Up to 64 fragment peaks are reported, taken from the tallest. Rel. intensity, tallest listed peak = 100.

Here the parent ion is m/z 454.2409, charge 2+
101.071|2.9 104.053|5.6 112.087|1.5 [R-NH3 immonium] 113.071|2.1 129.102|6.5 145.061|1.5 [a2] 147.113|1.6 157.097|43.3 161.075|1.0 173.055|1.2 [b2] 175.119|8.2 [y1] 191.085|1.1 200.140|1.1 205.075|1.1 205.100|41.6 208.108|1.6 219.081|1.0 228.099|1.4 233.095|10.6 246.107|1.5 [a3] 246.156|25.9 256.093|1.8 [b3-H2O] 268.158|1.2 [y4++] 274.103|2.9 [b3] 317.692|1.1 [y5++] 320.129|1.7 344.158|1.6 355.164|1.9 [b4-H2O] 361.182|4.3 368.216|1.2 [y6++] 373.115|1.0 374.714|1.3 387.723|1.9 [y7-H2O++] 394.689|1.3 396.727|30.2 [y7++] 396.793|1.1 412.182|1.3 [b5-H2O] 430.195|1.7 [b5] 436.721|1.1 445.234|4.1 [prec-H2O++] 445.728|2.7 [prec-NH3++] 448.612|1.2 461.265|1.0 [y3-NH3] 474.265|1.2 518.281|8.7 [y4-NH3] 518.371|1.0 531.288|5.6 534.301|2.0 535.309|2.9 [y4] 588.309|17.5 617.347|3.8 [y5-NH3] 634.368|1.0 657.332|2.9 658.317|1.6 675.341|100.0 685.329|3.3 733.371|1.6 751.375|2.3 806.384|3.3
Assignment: DGTVGFRR
Est. probability: 99%
PTMs: none; Molecular formula: C38H62N14O12; Calculated monoisotopic mass: 906.4672 Da; Bonds covered: 6 of 7; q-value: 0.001; From protein: Beta-hexosaminidase Amuc_2136 (Amuc_2136, B2UPR7); Species: Akkermansia muciniphila; Observed mass: 906.467 Da; Order not fixed by the main ion series: F6-R7

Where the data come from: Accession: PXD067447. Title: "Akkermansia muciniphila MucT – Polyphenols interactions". Sample species: Akkermansia muciniphila ATCC BAA-835. Sample details: strain: MucT (ATCC BAA-835); material: cells; medium: basal medium; treatment: vehicle control; time: 12 h. Proteins were proteolysed with trypsin. How were the spectra acquired? On Orbitrap Exploris 480, using HCD.